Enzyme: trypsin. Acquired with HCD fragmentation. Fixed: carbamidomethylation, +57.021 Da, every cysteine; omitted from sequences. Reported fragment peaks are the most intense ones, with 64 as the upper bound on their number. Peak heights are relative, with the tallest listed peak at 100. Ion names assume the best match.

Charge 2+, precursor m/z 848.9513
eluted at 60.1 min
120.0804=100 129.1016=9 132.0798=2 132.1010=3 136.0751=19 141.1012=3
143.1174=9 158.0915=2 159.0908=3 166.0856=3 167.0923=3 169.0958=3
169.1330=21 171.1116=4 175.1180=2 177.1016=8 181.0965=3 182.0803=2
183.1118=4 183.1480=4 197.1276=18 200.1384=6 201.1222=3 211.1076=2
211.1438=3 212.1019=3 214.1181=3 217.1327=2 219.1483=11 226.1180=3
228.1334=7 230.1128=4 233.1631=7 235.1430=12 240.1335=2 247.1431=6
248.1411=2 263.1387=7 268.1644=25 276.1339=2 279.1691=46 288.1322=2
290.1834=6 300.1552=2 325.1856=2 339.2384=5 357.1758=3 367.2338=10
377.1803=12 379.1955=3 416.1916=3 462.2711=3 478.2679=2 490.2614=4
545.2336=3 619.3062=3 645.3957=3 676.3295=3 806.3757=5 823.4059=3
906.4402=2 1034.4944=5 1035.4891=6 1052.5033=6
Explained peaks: 132.10 (y1) | 279.17 (y2) | 645.40 (y6) | 263.14 (b2) | 377.18 (b3) | 490.26 (b4) | 619.31 (b5) | 676.33 (b6) | 1052.50 (b9) | 806.38 (b7-NH3) | 906.44 (b8-H2O) | 1034.49 (b9-H2O) | 235.14 (a2) | 462.27 (a4) | 143.12 (int(VA-CO)) | 169.13 (int(PV-CO)) | 171.11 (int(VA)) | 197.13 (int(PV)) | 200.14 (int(NL-CO)) | 212.10 (int(TQ-H2O)) | 214.12 (int(VN)) | 219.15 (int(VF-CO)) | 226.12 (int(QP)) | 228.13 (int(NL)) | 230.11 (int(TQ)) | 247.14 (int(VF)) | 268.16 (int(PVA)) | 300.16 (int(LEG)) | 325.19 (int(QPV)) | 357.18 (int(NLE)) | 367.23 (int(PVAV)) | 120.08 (immonium F) | 136.08 (immonium Y) | 1035.49 (b9-H2O M+1)
Best candidate: YVNLEGFTQPVAVFL
Match confidence: 0.99
Alternative assignments: none
Theoretical neutral mass: 1695.8872 Da
Matched intensity: 78%
Backbone bonds with an ion: 8 of 14
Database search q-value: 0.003
Precursor neutral mass: 1695.888 Da
Cleavage: one end was not made by the enzyme